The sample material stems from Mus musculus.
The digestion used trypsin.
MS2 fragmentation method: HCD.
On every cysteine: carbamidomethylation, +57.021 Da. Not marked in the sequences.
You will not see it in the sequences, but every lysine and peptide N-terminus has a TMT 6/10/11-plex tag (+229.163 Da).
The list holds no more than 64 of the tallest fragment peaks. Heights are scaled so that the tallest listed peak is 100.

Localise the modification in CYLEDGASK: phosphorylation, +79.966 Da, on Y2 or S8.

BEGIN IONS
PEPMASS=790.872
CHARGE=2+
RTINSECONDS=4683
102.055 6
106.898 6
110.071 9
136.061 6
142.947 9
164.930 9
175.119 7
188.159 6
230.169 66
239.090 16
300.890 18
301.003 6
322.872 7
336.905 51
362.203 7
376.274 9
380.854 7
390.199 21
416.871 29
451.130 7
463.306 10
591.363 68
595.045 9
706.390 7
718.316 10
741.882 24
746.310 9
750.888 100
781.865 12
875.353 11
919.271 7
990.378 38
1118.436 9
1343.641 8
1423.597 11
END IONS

y4 at 591.363, b4 at 875.353 and b5 at 990.378 can be explained by Y2 but not by S8. The site is Y2: CY(ph)LEDGASK.

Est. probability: 99%
Fragment assignments: y1 +K (376.27), y2 +S (463.31), y4 +GA (591.36), y5 +D (706.39), b1 +C (390.20), b3 +Y(ph)L (746.31), b4 +E (875.35), b5 +D (990.38), b7 +GA (1118.44), a1 (362.20), a3 (718.32), precursor-H3PO4++ (741.88), precursor-H2O++ (781.87), immonium E (102.06), whole tag (230.17)